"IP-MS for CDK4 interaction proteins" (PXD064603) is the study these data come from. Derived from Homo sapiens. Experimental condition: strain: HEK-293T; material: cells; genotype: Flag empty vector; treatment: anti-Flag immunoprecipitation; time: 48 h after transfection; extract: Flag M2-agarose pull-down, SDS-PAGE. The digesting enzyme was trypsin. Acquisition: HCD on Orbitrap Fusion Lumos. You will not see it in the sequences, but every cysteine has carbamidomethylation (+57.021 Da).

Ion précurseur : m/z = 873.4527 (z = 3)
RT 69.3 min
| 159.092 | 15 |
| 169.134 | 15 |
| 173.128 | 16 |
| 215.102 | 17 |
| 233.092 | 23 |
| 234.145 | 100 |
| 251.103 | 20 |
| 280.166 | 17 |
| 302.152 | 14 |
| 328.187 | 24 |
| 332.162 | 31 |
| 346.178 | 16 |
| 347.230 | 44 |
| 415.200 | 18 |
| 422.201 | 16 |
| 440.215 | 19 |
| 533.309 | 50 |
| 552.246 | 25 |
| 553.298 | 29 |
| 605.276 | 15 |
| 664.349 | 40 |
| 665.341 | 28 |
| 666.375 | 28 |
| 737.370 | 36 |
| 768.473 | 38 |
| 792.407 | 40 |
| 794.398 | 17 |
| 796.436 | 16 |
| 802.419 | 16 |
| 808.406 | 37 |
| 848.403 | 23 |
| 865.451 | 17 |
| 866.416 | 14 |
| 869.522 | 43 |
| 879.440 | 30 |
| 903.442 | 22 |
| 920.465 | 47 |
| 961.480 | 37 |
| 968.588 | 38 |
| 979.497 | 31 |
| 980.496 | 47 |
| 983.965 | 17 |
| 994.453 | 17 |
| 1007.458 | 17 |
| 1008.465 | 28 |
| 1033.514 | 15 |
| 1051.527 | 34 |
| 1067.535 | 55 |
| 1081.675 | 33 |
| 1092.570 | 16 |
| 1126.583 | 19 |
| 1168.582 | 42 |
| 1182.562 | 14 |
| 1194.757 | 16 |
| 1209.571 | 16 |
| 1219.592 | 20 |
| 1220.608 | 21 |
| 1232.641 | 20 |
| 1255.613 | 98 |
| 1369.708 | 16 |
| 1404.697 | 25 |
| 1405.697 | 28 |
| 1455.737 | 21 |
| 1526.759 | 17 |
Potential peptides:
#1 YSVW(+15.99)IGGSILASLSTFQQMWISK 0.75
#2 anything else 0.25
Precursor neutral mass: 2617.336 Da
Ions assigned: y2 234.145, y3 347.230, y4 533.309, y5 664.349, y6 792.407, y7 920.465, y8 1067.535, y9 1168.582, y10 1255.613, y12 1455.737, y13 1526.759, b2 251.103, b4 552.246, b9 979.497, b10 1092.570, y7-NH3 903.442, y20-NH3++ 1126.583, b2-H2O 233.092, b3-H2O 332.162, b9-H2O 961.480, b12-H2O 1232.641, int(VW(+15.99)) 302.152, Imm-W 159.092